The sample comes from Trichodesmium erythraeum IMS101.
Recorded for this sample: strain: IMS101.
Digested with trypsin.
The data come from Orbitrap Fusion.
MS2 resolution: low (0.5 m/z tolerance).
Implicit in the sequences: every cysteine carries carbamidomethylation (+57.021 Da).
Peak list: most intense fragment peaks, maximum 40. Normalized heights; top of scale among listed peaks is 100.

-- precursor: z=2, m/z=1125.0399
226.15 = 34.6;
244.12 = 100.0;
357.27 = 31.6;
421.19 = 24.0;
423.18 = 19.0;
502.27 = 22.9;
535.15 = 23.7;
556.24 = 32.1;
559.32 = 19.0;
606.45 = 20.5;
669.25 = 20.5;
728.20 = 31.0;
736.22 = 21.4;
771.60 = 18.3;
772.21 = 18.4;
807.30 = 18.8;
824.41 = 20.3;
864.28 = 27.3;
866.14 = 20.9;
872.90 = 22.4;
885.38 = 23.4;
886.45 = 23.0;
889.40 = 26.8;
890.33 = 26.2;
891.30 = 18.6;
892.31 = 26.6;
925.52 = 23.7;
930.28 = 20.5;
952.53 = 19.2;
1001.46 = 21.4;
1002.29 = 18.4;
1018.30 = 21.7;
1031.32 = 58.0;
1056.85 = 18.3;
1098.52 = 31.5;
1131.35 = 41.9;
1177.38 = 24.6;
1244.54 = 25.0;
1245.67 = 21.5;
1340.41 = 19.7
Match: LFCNQVFVTDHCEEIIPK
Match confidence: 0.90
Also possible: n/a
Mods: only the fixed ones; Formula: C100H153N25O30S2; Theoretical neutral mass: 2248.0657 Da; Mass error: -0.2 ppm; Bond coverage: 6 of 17; Species: Trichodesmium erythraeum; Observed mass: 2248.065 Da
Fragment matches:
226.15,y(2)-H2O
244.12,y(2)
357.27,y(3)
421.19,b(3)
535.15,b(4)
728.20,y(6)
892.31,b(7)-NH3
1340.41,y(11)